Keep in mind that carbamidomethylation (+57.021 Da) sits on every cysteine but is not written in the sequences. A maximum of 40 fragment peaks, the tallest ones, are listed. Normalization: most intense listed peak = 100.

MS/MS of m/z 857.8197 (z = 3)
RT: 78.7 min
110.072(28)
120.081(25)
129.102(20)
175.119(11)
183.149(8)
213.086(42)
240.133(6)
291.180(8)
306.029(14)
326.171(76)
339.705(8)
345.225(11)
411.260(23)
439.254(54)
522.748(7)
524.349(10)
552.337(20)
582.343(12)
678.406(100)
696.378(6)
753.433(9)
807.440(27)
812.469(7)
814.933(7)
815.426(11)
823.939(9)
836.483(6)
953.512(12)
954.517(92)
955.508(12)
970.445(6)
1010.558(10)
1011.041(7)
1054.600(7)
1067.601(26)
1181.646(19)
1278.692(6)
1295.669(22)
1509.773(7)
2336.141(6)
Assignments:
175.119	y1
345.225	y3
291.180	y5 2+
678.406	y6
339.705	y6 2+
807.440	y7
954.517	y8
1067.601	y9
1181.646	y10
1295.669	y11
823.939	y14 2+
1010.558	y17 2+
326.171	b3
439.254	b4
552.337	b5
582.343	b10 2+
696.378	y12-NH3 2+
814.933	y14-H2O 2+
815.426	y14-NH3 2+
183.149	a2
411.260	a4
213.086	int PD
110.072	imm(H)
120.081	imm(F)
Sequence: LPDLIIFLHTLNNIFEPHVAVR - 0.99
Mods: none; Formula: C122H191N31O30; Precursor error: -0.0 ppm; Matched intensity: 82%; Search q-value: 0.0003; Species: Homo sapiens; Precursor neutral mass: 2570.437 Da; Residues whose order the peaks leave open: L1-D3, I6-L8, H9-T10, H18-V19, A20-V21

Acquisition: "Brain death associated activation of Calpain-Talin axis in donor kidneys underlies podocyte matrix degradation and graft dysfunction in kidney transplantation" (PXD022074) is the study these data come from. Source organism: Homo sapiens. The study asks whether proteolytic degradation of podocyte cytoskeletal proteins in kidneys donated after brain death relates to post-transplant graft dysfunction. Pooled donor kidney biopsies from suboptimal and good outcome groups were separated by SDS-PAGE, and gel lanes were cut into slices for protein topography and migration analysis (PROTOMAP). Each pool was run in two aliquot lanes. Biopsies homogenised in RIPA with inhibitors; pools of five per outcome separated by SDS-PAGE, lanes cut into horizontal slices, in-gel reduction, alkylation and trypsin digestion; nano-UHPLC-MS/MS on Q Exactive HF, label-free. Digestion: trypsin. Mass spectrometer: Q Exactive HF.